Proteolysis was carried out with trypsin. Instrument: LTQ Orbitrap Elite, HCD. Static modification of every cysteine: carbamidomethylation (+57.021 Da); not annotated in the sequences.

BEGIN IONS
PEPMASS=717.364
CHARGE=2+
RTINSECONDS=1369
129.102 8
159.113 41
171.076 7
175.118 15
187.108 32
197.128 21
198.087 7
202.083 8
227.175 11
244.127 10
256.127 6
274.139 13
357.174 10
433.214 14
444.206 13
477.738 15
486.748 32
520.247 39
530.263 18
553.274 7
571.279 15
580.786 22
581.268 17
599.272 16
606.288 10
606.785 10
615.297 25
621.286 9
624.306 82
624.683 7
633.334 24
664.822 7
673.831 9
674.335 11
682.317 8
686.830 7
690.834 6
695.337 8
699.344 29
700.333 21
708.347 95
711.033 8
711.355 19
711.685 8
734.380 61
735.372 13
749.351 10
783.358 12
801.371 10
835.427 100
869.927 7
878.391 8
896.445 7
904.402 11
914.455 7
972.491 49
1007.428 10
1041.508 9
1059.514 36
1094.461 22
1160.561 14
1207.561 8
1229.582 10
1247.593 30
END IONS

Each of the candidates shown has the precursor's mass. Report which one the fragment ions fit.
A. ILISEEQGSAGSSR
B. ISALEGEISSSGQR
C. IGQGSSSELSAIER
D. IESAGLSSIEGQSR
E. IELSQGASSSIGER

A, sequence ILISEEQGSAGSSR. The matched b and y ions number 8 for A, 3 for B, 2 for C, 1 for D and 2 for E.

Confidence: 0.99
Ion assignments:
175.118	y1
621.286	y7
749.351	y8
878.391	y9
1007.428	y10
1094.461	y11
1207.561	y12
227.175	b2
708.347	precursor-H2O^2+